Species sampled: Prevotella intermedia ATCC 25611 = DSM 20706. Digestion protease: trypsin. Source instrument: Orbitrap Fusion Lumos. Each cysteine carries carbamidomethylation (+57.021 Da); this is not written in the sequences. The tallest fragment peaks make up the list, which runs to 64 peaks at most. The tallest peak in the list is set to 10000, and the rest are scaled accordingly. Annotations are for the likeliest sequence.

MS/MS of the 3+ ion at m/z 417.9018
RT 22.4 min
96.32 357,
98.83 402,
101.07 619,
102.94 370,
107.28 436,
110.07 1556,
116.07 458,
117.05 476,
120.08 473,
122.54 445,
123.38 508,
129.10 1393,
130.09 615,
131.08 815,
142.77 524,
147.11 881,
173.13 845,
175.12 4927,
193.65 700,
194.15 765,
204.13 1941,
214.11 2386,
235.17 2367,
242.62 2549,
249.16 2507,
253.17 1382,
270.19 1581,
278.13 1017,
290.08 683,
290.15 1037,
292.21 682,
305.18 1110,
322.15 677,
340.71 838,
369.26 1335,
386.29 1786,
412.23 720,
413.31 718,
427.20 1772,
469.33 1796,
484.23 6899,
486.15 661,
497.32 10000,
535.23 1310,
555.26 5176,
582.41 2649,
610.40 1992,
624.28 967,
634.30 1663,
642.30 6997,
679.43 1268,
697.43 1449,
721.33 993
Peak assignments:
- 175.12: y1
- 290.15: y2
- 427.20: y3
- 214.11: y3++
- 484.23: y4
- 242.62: y4++
- 555.26: y5
- 278.13: y5++
- 642.30: y6
- 270.19: b2
- 369.26: b3
- 497.32: b4
- 249.16: b4++
- 610.40: b5
- 697.43: b6
- 624.28: y6-H2O
- 253.17: b2-NH3
- 679.43: b6-H2O
- 340.71: b6-NH3++
- 469.33: a4
- 582.41: a5
- 412.23: prec-NH3+++
- 101.07: imm(Q)
- 110.07: imm(H)
Best hit: IRVQISAGHDR
Probability correct: 99%
Monoisotopic mass: 1250.6844 Da
Precursor error: -0.6 ppm
Backbone bonds with an ion: 9 of 10
From protein: 2-amino-3-ketobutyrate coenzyme A ligase (kbl, A0A2G9II59)
Location: 364-374